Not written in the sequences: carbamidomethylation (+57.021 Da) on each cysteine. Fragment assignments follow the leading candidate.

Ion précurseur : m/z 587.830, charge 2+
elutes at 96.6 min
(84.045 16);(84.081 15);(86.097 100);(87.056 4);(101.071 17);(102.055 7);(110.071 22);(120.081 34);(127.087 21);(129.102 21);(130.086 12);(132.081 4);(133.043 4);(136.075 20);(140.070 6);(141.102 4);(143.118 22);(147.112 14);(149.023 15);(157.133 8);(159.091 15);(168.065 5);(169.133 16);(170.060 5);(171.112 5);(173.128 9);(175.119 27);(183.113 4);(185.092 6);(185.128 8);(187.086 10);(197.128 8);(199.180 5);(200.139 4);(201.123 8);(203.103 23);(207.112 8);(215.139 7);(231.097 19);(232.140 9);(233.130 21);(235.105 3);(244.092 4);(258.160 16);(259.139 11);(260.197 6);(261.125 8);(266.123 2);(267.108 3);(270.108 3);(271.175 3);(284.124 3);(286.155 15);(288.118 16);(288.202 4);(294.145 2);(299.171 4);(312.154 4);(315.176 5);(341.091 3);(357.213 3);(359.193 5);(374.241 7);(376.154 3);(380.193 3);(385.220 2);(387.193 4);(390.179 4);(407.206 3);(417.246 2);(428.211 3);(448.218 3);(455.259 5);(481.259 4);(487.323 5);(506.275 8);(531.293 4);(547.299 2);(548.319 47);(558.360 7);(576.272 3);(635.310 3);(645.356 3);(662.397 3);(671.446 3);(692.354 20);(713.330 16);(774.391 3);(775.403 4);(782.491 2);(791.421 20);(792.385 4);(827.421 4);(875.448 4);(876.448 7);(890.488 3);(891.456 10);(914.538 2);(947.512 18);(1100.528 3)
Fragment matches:
147.112	y1
260.197	y2
374.241	y3
487.323	y4
558.360	y5
671.446	y6
914.538	y8
261.125	b2
376.154	b3
129.102	y1-18
130.086	y1-17
357.213	y3-17
197.128	b2-64
312.154	b3-64
233.130	a2
299.171	internal-ALN
428.211	internal-DQLA
84.045	imm(Q-17)
84.081	imm(K-17)
86.097	imm(L/I)
87.056	imm(N)
101.071	imm(Q)
Putative IDs:
1) M(ox)LDQLALNLK - confident
Calculated mass: 1173.6427 Da
Share of listed intensity explained: 29%
Cleavages seen: 8 of 9
Protein match: Putative titin (G4V6G9)
Position in protein: 734-743
Species: Schistosoma mansoni
Precursor neutral mass: 1173.645 Da

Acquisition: The sample was prepared from Schistosoma mansoni. Recorded for this sample: material: male posterior third (back end); time: adult, 45 days after mouse infection; sex: male. Proteins were subjected to digestion with trypsin.